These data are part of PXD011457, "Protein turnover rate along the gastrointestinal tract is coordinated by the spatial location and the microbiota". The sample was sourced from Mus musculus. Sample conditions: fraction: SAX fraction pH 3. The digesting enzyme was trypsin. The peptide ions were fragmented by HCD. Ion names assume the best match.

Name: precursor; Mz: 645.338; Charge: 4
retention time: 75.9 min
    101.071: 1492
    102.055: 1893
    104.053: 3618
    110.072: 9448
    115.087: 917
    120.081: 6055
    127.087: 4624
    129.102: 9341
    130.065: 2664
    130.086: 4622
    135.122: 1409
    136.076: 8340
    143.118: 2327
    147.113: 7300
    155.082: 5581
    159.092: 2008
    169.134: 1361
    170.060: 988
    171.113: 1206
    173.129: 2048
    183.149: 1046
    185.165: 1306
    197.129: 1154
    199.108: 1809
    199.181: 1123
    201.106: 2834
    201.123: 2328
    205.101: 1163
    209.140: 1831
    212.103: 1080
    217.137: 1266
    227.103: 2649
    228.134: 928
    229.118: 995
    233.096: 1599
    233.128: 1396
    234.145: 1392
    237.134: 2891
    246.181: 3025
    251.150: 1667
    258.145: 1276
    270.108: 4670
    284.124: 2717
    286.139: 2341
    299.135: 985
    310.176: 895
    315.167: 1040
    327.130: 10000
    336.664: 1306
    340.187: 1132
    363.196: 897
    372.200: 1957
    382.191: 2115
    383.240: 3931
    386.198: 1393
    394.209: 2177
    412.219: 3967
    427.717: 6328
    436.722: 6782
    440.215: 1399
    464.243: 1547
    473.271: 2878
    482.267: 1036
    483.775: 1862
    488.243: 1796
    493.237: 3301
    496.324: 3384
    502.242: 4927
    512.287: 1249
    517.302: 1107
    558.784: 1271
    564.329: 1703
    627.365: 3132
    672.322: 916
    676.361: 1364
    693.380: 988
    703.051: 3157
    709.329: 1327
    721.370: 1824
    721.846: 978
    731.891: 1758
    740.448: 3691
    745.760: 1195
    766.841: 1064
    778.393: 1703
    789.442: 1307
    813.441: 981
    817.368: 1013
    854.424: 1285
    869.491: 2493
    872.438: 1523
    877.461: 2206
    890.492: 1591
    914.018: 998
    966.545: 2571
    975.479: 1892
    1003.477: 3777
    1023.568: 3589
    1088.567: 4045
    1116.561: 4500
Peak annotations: {"internal-PGDG": 327.130, "H immonium": 110.072, "y1-H2O+": 129.102, "Y immonium": 136.076, "y1+": 147.113, "b8++": 436.722, "b8-H2O++": 427.717, "internal-PG": 155.082, "b9++": 502.242, "internal-PGD": 270.108, "internal-PG-CO": 127.087, "y1-NH3+": 130.086, "b10+": 1116.561, "a10+": 1088.567, "y3+": 383.240, "b9+": 1003.477, "y6+": 740.448, "M immonium": 104.053, "y9+": 1023.568, "y4+": 496.324, "b9-H2O++": 493.237, "y5+": 627.365, "y2+": 246.181, "internal-HV": 237.134, "internal-GPE": 284.124, "internal-PE": 227.103, "y8+": 966.545, "y7+": 869.491, "b5++": 286.139, "internal-TV": 201.123, "internal-GI-CO": 143.118, "internal-MLH": 382.191, "internal-TV-CO": 173.129, "E immonium": 102.055, "a9+": 975.479, "y8++": 483.775, "internal-HV-CO": 209.140, "internal-PELMLH": 721.370, "internal-PE-CO": 199.108, "y14++": 731.891, "b15++": 778.393, "internal-LH": 251.150, "internal-TM": 233.096, "b8+": 872.438, "internal-PGDGI": 440.215, "b7++": 386.198, "b6++": 336.664, "b8-H2O+": 854.424, "b10++": 558.784, "y9++": 512.287, "internal-GI": 171.113, "internal-TM-CO": 205.101, "internal-PEL": 340.187, "b14++": 721.846, "internal-GIG": 228.134, "b6+": 672.322}
Putative IDs:
1. YGGRHTVTMIPGDGIGPELMLHVK | 0.99
Modifications: none | Monoisotopic mass: 2577.3196 Da | Explained intensity: 72% | Protein match: Isocitrate dehydrogenase [NAD] subunit gamma 1, mitochondrial (Idh3g, P70404) | Location: 51-74 | Order not fixed by the main ion series: Y1-H5, P11-G14